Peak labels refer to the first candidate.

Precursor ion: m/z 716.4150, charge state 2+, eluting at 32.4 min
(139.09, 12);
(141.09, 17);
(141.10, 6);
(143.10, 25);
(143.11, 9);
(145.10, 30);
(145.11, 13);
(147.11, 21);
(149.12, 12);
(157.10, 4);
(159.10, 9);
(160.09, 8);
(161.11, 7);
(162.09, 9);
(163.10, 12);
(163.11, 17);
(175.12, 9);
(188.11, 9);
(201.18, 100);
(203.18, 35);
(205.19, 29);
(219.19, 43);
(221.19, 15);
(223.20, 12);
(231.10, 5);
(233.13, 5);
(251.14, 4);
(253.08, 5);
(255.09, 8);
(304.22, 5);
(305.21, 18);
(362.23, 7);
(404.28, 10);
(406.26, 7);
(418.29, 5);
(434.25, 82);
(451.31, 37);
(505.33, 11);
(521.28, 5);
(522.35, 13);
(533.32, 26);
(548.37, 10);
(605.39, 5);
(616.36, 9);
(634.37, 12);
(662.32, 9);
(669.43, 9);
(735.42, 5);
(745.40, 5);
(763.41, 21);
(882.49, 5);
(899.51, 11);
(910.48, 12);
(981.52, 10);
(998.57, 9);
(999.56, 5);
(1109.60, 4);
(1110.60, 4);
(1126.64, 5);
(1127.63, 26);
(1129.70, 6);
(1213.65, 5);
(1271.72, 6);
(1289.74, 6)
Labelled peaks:
- y(1), 451.31
- y(2), 522.35
- y(3), 669.43
- y(5), 899.51
- y(6), 998.57
- b(1), 434.25
- b(2), 533.32
- b(3), 634.37
- b(4), 763.41
- b(5), 910.48
- b(6), 981.52
- y(5)-NH3, 882.49
- b(3)-H2O, 616.36
- b(4)-H2O, 745.40
- a(1), 406.26
- a(2), 505.33
- a(4), 735.42
- tag ion, 305.21
Call: (itraq8)-EVTEFAK(itraq8) - 0.99
Molecular formula: C51[13C]14H106N14[15N]2O19 | Matched intensity: 33% | Bond coverage: 6 of 6 | Neutral mass: 1430.815 Da | Order taken from the database: none

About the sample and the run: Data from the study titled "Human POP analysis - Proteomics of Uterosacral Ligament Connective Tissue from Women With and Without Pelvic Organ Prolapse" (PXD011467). Sample origin: Homo sapiens. Conditions of this sample: material: uterosacral ligament connective tissue. The proteins underwent trypsin digestion. Data were collected on Q Exactive.